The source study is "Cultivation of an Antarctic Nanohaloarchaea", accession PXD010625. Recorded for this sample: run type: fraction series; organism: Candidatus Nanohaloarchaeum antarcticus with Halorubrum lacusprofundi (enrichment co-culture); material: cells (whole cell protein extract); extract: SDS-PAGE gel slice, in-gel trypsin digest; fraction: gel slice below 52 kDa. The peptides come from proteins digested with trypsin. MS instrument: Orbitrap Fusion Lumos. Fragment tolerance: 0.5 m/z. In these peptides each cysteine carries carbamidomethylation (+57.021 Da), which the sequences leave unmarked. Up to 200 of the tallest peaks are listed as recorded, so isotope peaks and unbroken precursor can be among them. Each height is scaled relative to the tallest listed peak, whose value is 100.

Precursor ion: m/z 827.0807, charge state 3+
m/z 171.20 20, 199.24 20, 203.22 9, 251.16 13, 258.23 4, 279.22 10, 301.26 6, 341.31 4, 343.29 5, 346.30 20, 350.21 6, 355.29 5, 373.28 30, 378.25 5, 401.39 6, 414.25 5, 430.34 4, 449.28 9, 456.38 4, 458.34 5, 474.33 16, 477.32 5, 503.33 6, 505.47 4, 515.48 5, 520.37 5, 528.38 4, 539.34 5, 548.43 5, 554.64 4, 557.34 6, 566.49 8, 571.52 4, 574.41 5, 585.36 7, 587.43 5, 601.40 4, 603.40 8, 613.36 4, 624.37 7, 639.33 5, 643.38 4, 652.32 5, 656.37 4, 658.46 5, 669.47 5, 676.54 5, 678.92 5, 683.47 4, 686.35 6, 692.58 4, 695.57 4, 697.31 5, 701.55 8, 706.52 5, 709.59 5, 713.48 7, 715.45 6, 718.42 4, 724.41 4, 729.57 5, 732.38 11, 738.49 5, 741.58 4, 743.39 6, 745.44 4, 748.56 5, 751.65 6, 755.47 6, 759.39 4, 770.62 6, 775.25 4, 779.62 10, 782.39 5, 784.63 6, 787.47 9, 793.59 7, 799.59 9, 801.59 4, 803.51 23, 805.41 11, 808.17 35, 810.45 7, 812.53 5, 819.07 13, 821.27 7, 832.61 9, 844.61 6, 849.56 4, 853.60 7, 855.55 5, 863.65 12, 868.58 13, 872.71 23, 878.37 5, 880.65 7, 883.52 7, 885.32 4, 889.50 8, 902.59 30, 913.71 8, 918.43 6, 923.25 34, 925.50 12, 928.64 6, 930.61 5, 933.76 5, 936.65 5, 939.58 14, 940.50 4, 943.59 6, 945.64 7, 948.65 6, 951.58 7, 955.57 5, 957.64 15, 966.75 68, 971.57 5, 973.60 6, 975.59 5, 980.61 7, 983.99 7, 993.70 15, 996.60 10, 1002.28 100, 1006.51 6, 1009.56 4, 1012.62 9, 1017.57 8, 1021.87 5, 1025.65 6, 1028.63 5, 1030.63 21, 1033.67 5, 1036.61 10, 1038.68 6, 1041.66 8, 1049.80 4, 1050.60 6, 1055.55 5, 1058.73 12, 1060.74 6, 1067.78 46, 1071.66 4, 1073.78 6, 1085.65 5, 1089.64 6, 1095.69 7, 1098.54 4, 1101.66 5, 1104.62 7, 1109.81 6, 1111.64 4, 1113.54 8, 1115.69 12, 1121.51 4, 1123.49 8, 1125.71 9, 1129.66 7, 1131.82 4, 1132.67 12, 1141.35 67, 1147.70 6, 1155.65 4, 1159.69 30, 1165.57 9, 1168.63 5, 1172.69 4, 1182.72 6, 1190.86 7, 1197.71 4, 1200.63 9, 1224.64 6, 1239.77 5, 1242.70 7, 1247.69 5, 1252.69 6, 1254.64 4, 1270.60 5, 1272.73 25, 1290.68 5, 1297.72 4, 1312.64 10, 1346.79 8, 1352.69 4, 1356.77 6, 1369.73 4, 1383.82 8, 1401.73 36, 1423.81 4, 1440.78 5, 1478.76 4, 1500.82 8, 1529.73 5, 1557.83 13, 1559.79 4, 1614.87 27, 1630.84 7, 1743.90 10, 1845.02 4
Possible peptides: no peptide assigned
Neutral mass: 2478.220 Da